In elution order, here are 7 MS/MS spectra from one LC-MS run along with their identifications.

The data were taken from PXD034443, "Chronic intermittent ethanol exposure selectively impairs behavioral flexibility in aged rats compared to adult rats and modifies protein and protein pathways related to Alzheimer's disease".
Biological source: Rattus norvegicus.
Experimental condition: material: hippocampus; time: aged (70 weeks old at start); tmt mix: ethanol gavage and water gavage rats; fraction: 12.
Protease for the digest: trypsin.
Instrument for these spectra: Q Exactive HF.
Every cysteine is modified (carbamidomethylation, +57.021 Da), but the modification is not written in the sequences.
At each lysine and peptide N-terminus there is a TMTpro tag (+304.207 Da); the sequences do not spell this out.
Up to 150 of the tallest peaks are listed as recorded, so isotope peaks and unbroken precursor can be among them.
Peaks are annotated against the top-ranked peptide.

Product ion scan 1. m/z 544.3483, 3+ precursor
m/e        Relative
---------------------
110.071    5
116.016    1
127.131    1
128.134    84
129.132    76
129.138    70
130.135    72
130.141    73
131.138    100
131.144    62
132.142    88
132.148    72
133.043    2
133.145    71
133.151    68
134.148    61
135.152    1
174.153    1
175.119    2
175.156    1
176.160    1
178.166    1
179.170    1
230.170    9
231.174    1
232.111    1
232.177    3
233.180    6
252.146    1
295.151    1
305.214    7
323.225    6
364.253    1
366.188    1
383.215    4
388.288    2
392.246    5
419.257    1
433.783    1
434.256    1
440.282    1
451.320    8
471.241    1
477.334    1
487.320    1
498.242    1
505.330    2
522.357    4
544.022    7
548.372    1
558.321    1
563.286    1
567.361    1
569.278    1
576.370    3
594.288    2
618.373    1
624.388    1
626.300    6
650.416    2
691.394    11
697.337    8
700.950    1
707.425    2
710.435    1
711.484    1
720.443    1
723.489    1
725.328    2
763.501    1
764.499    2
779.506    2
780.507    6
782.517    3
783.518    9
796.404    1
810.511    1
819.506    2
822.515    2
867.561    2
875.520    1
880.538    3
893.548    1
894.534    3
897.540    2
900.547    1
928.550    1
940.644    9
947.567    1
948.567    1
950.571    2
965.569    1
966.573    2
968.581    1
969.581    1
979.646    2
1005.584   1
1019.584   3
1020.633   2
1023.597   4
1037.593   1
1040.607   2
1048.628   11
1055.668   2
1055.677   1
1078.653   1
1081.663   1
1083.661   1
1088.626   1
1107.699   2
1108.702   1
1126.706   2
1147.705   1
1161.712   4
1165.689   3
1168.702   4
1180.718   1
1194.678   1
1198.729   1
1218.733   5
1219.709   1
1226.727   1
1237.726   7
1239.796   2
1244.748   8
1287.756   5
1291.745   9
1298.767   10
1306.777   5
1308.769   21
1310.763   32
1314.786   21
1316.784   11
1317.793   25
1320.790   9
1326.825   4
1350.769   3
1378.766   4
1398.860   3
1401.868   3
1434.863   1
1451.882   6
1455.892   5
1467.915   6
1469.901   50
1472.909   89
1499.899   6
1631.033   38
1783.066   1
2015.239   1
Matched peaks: y1 +K at 451.320 | y3 +GK at 940.644 | y4 +D at 1055.668 | y5 +A at 1126.706 | y6 +L at 1239.796 | b1 +S at 392.246 | b2 +L at 505.330 | b3 +A at 576.370 | b4 +D at 691.394 | b6 +GK at 1180.718 | b2-H2O at 487.320 | a1 at 364.253 | a2 at 477.334 | a3 at 548.372 | precursor at 1631.033 | intact tag at 305.214 | reporter at 127.131 | reporter at 128.134 | reporter at 129.132 | reporter at 129.138 | reporter at 130.135 | reporter at 130.141 | reporter at 131.138 | reporter at 131.144 | reporter at 132.142 | reporter at 132.148 | reporter at 133.145 | reporter at 133.151 | reporter at 134.148 | reporter at 135.152
Sequence: SLADGKK
How sure: 0.90
PTMs: only the fixed ones
Formula: C54[13C]21H130N12[15N]6O20
Intensity explained: 65%
Protein match: Spectrin beta chain, non-erythrocytic 2 (Sptbn2, Q9QWN8)
Protein's organism: Rattus norvegicus
Order not shown by the fragments: G5-K6

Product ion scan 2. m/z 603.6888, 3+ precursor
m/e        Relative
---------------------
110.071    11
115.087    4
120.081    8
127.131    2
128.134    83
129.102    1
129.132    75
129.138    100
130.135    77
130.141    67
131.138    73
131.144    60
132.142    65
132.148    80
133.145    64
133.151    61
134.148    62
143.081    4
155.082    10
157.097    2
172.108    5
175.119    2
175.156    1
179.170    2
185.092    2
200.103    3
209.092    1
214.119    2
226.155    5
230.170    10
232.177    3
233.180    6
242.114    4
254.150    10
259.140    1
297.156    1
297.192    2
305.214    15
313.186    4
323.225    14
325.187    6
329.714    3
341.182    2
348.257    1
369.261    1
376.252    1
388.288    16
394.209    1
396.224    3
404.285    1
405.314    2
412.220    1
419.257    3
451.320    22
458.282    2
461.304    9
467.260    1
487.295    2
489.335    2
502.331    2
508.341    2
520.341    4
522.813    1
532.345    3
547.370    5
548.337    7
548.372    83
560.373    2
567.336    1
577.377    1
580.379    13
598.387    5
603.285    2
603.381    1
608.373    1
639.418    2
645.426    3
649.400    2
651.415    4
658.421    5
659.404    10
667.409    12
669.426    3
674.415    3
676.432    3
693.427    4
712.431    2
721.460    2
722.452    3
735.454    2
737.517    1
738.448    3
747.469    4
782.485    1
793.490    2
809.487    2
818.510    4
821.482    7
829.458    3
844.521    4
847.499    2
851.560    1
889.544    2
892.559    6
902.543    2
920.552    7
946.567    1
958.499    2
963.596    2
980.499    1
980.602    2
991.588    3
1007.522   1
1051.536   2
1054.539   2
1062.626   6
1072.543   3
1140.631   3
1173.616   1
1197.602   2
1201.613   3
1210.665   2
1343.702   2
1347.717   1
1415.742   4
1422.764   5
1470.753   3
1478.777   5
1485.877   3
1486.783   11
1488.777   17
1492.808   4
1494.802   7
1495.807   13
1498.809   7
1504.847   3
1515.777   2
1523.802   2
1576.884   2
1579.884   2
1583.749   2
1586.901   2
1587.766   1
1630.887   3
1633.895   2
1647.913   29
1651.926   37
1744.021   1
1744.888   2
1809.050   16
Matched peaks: y1 +K at 451.320 | y2 +F at 598.387 | y3 +A at 669.426 | y4 +C at 829.458 | y5 +E at 958.499 | y6 +N at 1072.543 | b1 +K at 737.517 | b1++ at 369.261 | b2 +N at 851.560 | b3 +E at 980.602 | b4 +C at 1140.631 | y2-H2O at 580.379 | y3-H2O at 651.415 | y6-H2O at 1054.539 | precursor at 1809.050 | imm(F) at 120.081 | intact tag at 305.214 | reporter at 127.131 | reporter at 128.134 | reporter at 129.132 | reporter at 129.138 | reporter at 130.135 | reporter at 130.141 | reporter at 131.138 | reporter at 131.144 | reporter at 132.142 | reporter at 132.148 | reporter at 133.145 | reporter at 133.151 | reporter at 134.148
Sequence: KNECAFK
How sure: 0.90
PTMs: only the fixed ones
Formula: C62[13C]21H136N14[15N]6O21S
Intensity explained: 63%
Protein match: Semaphorin-4A (Sema4a, A6J676)
Protein's organism: Rattus norvegicus
Order not shown by the fragments: none

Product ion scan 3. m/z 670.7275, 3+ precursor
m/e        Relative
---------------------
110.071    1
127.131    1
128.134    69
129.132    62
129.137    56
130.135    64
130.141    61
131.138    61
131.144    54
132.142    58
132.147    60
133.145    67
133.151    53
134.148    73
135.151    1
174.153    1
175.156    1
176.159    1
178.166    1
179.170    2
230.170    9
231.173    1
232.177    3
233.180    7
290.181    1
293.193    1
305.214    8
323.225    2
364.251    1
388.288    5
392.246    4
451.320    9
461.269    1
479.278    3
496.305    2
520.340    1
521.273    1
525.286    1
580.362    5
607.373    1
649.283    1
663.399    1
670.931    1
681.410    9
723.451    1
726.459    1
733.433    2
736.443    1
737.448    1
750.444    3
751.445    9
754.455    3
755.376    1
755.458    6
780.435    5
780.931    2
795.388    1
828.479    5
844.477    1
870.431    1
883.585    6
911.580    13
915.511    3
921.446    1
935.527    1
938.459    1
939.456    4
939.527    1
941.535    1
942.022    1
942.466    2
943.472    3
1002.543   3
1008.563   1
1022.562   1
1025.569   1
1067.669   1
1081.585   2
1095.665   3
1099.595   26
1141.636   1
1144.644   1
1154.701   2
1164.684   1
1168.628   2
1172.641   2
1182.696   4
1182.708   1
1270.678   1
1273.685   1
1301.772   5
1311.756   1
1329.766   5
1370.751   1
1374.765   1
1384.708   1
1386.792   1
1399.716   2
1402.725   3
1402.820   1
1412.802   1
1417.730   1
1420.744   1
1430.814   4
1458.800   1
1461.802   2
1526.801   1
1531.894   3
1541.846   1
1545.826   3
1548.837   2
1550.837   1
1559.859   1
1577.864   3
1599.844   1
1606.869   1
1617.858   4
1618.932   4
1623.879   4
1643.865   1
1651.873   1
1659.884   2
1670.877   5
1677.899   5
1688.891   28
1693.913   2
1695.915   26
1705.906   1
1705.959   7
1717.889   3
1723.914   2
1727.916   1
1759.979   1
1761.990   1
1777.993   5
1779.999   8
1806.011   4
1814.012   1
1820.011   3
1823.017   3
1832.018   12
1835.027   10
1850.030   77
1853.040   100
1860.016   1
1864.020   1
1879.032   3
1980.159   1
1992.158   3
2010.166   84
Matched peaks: y1 +K at 451.320 | y2 +E at 580.362 | y3 +T at 681.410 | y4 +F at 828.479 | y5 +S at 915.511 | y6 +S at 1002.543 | y7 +P at 1099.595 | y8 +K at 1531.894 | y9 +S at 1618.932 | b1 +S at 392.246 | b2 +S at 479.278 | b3 +K at 911.580 | b5 +PS at 1095.665 | b6 +S at 1182.696 | b7 +F at 1329.766 | b8 +T at 1430.814 | b9 +E at 1559.859 | b9++ at 780.435 | y3-H2O at 663.399 | y7-H2O at 1081.585 | b2-H2O at 461.269 | b4-NH3++ at 496.305 | b6-H2O at 1164.684 | b7-H2O at 1311.756 | b8-H2O at 1412.802 | b9-H2O at 1541.846 | a1 at 364.251 | a3 at 883.585 | a5 at 1067.669 | a6 at 1154.701 | a7 at 1301.772 | a8 at 1402.820 | precursor at 2010.166 | intact tag at 305.214 | reporter at 127.131 | reporter at 128.134 | reporter at 129.132 | reporter at 129.137 | reporter at 130.135 | reporter at 130.141 | reporter at 131.138 | reporter at 131.144 | reporter at 132.142 | reporter at 132.147 | reporter at 133.145 | reporter at 133.151 | reporter at 134.148 | reporter at 135.151 | b9++ isotope at 780.931
Sequence: SSKPSSFTEK
How sure: 0.99
PTMs: only the fixed ones
Formula: C71[13C]21H151N15[15N]6O27
Intensity explained: 68%
Protein match: Rho GTPase activating protein 32 (Arhgap32, A0ABK0LN08)
Protein's organism: Rattus norvegicus
Order not shown by the fragments: none

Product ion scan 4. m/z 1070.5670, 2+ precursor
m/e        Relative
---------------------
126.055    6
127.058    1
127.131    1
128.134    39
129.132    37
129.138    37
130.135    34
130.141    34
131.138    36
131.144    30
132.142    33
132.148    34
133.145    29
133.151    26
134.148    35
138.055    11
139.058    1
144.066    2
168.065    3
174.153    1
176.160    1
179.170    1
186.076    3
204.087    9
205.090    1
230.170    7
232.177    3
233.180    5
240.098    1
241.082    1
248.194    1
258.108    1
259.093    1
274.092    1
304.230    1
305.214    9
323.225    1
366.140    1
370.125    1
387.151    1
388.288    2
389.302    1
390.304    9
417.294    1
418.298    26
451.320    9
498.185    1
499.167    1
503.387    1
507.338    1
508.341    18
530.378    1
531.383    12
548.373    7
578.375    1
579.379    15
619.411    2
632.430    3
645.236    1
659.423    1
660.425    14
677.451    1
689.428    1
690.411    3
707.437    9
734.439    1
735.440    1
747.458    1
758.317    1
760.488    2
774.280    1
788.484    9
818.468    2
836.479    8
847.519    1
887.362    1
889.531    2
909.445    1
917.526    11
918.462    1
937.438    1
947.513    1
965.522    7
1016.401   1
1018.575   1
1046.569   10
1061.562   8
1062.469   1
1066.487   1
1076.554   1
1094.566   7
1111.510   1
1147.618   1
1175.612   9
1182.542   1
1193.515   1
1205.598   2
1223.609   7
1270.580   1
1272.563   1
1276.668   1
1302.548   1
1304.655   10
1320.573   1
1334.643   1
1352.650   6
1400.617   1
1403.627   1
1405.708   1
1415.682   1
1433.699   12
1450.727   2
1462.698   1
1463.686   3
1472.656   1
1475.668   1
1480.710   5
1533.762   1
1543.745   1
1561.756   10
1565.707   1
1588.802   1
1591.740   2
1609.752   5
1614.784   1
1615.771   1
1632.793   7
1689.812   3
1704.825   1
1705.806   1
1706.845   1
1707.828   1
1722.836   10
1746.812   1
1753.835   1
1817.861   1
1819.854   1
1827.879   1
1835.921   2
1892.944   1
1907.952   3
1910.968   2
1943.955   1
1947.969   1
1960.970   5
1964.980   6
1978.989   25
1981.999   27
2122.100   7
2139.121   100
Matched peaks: y1 +K at 451.320 | y2 +G at 508.341 | y3 +A at 579.379 | y4 +Q at 707.437 | y5 +E at 836.479 | y6 +E at 965.522 | y7 +E at 1094.566 | y8 +E at 1223.609 | y9 +E at 1352.650 | y10 +Q at 1480.710 | y11 +E at 1609.752 | y12 +L at 1722.836 | b1 +I at 418.298 | b2 +L at 531.383 | b3 +E at 660.425 | b4 +Q at 788.484 | b5 +E at 917.526 | b6 +E at 1046.569 | b7 +E at 1175.612 | b8 +E at 1304.655 | b9 +E at 1433.699 | b10 +Q at 1561.756 | b11 +A at 1632.793 | b12 +G at 1689.812 | y4-H2O at 689.428 | y4-NH3 at 690.411 | y5-H2O at 818.468 | y6-H2O at 947.513 | y7-H2O at 1076.554 | y8-H2O at 1205.598 | y9-H2O at 1334.643 | y10-H2O at 1462.698 | y10-NH3 at 1463.686 | y11-H2O at 1591.740 | y12-H2O at 1704.825 | y12-NH3 at 1705.806 | b9-H2O at 1415.682 | b10-H2O at 1543.745 | b11-H2O at 1614.784 | a1 at 390.304 | a2 at 503.387 | a3 at 632.430 | a4 at 760.488 | a5 at 889.531 | a6 at 1018.575 | a7 at 1147.618 | a9 at 1405.708 | a10 at 1533.762 | precursor-H2O++ at 1061.562 | int EQ-H2O at 240.098 | int EE-H2O at 241.082 | int EQ at 258.108 | int EE at 259.093 | int EQE at 387.151 | intact tag at 305.214 | reporter at 127.131 | reporter at 128.134 | reporter at 129.132 | reporter at 129.138 | reporter at 130.135 | reporter at 130.141 | reporter at 131.138 | reporter at 131.144 | reporter at 132.142 | reporter at 132.148 | reporter at 133.145 | reporter at 133.151 | reporter at 134.148
Sequence: ILEQEEEEEQAGK
How sure: 0.99
PTMs: only the fixed ones
Formula: C79[13C]14H152N18[15N]4O34
Intensity explained: 71%
Order not shown by the fragments: none

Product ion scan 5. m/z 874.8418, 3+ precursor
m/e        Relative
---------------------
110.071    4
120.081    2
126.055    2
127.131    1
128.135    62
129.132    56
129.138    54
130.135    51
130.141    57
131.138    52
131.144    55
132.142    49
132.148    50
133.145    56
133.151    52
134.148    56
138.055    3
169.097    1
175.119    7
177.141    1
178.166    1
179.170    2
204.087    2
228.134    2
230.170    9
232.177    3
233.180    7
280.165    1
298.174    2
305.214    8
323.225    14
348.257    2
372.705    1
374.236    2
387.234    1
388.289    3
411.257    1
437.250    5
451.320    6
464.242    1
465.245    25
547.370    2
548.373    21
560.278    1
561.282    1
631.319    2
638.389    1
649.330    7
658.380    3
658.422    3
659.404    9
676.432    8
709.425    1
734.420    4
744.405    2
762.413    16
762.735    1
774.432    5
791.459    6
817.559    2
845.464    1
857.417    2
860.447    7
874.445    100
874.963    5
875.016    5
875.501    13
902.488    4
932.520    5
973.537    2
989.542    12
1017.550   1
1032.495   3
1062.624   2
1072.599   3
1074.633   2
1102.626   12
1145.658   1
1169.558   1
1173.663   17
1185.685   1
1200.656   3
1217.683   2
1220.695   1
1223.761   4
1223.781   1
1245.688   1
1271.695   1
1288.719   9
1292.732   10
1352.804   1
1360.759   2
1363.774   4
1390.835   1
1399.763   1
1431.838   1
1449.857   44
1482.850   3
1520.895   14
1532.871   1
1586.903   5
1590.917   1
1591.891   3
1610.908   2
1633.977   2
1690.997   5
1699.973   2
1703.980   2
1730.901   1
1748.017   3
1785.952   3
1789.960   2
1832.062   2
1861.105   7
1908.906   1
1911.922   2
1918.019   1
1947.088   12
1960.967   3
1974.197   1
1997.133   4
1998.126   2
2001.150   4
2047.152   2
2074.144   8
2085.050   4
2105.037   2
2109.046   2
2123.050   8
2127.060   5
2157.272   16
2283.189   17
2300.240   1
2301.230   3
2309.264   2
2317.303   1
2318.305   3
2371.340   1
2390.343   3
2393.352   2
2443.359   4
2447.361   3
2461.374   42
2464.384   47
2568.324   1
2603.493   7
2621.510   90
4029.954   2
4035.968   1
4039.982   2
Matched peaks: y1 +K at 451.320 | y2 +P at 548.373 | y3 +Q at 676.432 | y4 +D at 791.459 | y5 +K at 1223.761 | y6 +E at 1352.804 | y7 +P at 1449.857 | y8 +A at 1520.895 | y9 +L at 1633.977 | y10 +G at 1690.997 | y11 +G at 1748.017 | y12 +L at 1861.105 | y13 +I at 1974.197 | b1 +C at 465.245 | b3 +PS at 649.330 | b4 +I at 762.413 | b6 +LG at 932.520 | b7 +G at 989.542 | b8 +L at 1102.626 | b9 +A at 1173.663 | b11 +PE at 1399.763 | b12 +K at 1832.062 | b13 +D at 1947.088 | y3-H2O at 658.422 | y3-NH3 at 659.404 | y4-NH3 at 774.432 | y7-H2O at 1431.838 | b3-H2O at 631.319 | b4-H2O at 744.405 | a1 at 437.250 | a4 at 734.420 | a8 at 1074.633 | int LGG at 228.134 | int PSI-H2O at 280.165 | int PSI at 298.174 | int PSIL at 411.257 | int PEKDQ at 902.488 | intact tag at 305.214 | reporter at 127.131 | reporter at 128.135 | reporter at 129.132 | reporter at 129.138 | reporter at 130.135 | reporter at 130.141 | reporter at 131.138 | reporter at 131.144 | reporter at 132.142 | reporter at 132.148 | reporter at 133.145 | reporter at 133.151 | reporter at 134.148
Sequence: CPSILGGLAPEKDQPK
How sure: 0.99
PTMs: only the fixed ones
Formula: C98[13C]21H199N23[15N]6O33S
Intensity explained: 61%
Order not shown by the fragments: P2-S3

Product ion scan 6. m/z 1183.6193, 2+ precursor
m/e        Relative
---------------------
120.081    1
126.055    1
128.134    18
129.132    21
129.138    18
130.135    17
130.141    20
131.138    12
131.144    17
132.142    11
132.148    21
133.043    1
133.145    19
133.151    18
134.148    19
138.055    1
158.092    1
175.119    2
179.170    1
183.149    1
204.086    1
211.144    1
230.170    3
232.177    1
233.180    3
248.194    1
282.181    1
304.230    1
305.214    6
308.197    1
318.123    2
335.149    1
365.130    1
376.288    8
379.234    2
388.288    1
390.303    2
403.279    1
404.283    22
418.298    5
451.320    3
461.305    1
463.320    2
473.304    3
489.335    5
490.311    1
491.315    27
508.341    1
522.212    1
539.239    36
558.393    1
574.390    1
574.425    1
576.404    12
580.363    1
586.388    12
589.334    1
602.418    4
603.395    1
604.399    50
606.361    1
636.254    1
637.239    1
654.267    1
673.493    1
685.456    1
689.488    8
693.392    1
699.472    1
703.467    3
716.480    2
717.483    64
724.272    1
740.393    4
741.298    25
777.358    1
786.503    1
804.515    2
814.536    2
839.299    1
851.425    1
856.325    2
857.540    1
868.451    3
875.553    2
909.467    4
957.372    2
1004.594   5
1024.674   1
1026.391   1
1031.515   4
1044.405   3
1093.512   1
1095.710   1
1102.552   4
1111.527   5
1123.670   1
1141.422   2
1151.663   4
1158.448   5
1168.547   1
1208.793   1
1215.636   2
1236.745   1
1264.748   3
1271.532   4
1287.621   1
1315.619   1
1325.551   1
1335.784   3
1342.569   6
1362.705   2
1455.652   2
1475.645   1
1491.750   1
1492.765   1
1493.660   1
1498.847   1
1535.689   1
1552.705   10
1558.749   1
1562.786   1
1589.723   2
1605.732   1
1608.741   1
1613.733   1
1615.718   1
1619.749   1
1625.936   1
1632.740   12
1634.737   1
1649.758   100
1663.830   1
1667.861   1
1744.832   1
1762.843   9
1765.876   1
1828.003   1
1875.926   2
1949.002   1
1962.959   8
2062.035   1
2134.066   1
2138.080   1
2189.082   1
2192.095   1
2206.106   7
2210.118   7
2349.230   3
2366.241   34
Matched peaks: y1 +R at 175.119 | y2 +C at 335.149 | y4 +GF at 539.239 | y5 +D at 654.267 | y6 +S at 741.298 | y7 +D at 856.325 | y8 +T at 957.372 | y9 +S at 1044.405 | y10 +N at 1158.448 | y11 +L at 1271.532 | y12 +A at 1342.569 | y13 +I at 1455.652 | y14 +P at 1552.705 | y15 +P at 1649.758 | y16 +I at 1762.843 | y17 +I at 1875.926 | y18 +S at 1962.959 | b1 +V at 404.283 | b2 +S at 491.315 | b3 +I at 604.399 | b4 +I at 717.483 | b5 +P at 814.536 | b7 +PI at 1024.674 | b8 +A at 1095.710 | b9 +L at 1208.793 | b13 at 1625.936 | b15 +SD at 1828.003 | y1-NH3 at 158.092 | y2-NH3 at 318.123 | y4-NH3 at 522.212 | y5-H2O at 636.254 | y5-NH3 at 637.239 | y6-NH3 at 724.272 | y7-NH3 at 839.299 | y9-H2O at 1026.391 | y10-NH3 at 1141.422 | y12-NH3 at 1325.551 | y14-NH3 at 1535.689 | y15-NH3 at 1632.740 | y16-H2O at 1744.832 | b2-H2O at 473.304 | b3-H2O at 586.388 | b4-H2O at 699.472 | a1 at 376.288 | a2 at 463.320 | a3 at 576.404 | a4 at 689.488 | precursor at 2366.241 | int IP-CO at 183.149 | int IP at 211.144 | int PIA at 282.181 | int IPP at 308.197 | int GFC at 365.130 | int PPIA at 379.234 | int PPIALN at 606.361 | imm(F) at 120.081 | imm(C(cam)) at 133.043 | intact tag at 305.214 | reporter at 128.134 | reporter at 129.132 | reporter at 129.138 | reporter at 130.135 | reporter at 130.141 | reporter at 131.138 | reporter at 131.144 | reporter at 132.142 | reporter at 132.148 | reporter at 133.145 | reporter at 133.151 | reporter at 134.148
Sequence: VSIIPPIALNSTDSDGFCR
How sure: 0.99
PTMs: only the fixed ones
Formula: C97[13C]7H169N25[15N]2O33S
Intensity explained: 84%
Protein match: Diacylglycerol kinase (Dgkh, D3ZSZ6)
Protein's organism: Rattus norvegicus
Order not shown by the fragments: G16-F17

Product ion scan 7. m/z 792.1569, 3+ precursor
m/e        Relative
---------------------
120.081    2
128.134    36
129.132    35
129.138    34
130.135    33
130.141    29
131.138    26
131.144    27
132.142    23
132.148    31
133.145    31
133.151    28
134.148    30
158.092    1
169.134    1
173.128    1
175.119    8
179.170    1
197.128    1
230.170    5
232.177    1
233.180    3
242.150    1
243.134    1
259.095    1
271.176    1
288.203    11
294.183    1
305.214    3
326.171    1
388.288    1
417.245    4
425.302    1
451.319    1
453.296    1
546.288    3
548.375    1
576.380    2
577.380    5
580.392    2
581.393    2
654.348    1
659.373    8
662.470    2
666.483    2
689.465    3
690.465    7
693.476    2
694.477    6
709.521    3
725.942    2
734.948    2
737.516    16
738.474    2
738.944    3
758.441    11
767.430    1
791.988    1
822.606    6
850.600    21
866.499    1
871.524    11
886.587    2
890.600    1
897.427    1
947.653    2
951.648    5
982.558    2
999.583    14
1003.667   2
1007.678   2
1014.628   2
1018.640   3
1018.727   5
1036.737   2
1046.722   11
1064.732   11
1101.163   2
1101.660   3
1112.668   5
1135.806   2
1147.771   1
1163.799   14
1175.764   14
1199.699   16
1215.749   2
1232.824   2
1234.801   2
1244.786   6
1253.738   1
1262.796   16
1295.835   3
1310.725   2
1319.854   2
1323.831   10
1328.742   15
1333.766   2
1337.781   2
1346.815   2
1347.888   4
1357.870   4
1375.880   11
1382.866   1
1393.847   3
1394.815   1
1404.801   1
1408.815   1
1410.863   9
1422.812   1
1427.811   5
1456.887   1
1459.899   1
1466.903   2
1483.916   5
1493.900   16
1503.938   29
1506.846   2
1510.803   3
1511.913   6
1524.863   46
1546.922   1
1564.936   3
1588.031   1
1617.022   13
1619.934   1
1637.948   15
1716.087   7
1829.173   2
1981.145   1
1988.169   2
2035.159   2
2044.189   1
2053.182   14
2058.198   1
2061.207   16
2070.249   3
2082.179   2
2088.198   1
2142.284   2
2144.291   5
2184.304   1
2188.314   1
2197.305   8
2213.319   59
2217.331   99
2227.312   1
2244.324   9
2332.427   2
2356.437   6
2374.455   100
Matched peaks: y1 +R at 175.119 | y2 +L at 288.203 | y3 +E at 417.245 | y4 +E at 546.288 | y5 +L at 659.373 | y6 +V at 758.441 | y7 +I at 871.524 | y8 +Q at 999.583 | y9 +I at 1112.668 | y10 +S at 1199.699 | y11 +E at 1328.742 | y12 +V at 1427.811 | y13 +P at 1524.863 | y14 +L at 1637.948 | b1 +K at 737.516 | b2 +L at 850.600 | b3 +P at 947.653 | b4 +V at 1046.722 | b5 +E at 1175.764 | b6 +S at 1262.796 | b7 +I at 1375.880 | b8 +Q at 1503.938 | b9 +I at 1617.022 | b10 +V at 1716.087 | b11 +L at 1829.173 | y1-NH3 at 158.092 | y2-NH3 at 271.176 | y8-NH3 at 982.558 | y11-H2O at 1310.725 | y13-H2O at 1506.846 | y14-H2O at 1619.934 | b6-H2O at 1244.786 | b7-H2O at 1357.870 | b13-NH3 at 2070.249 | a1 at 709.521 | a2 at 822.606 | a4 at 1018.727 | a5 at 1147.771 | a6 at 1234.801 | a7 at 1347.888 | precursor at 2374.455 | int PVE at 326.171 | int PVESIQ at 654.348 | intact tag at 305.214 | reporter at 128.134 | reporter at 129.132 | reporter at 129.138 | reporter at 130.135 | reporter at 130.141 | reporter at 131.138 | reporter at 131.144 | reporter at 132.142 | reporter at 132.148 | reporter at 133.145 | reporter at 133.151 | reporter at 134.148
Sequence: KLPVESIQIVLEELR
How sure: 0.99
PTMs: only the fixed ones
Formula: C96[13C]14H190N22[15N]4O30
Intensity explained: 65%
Order not shown by the fragments: none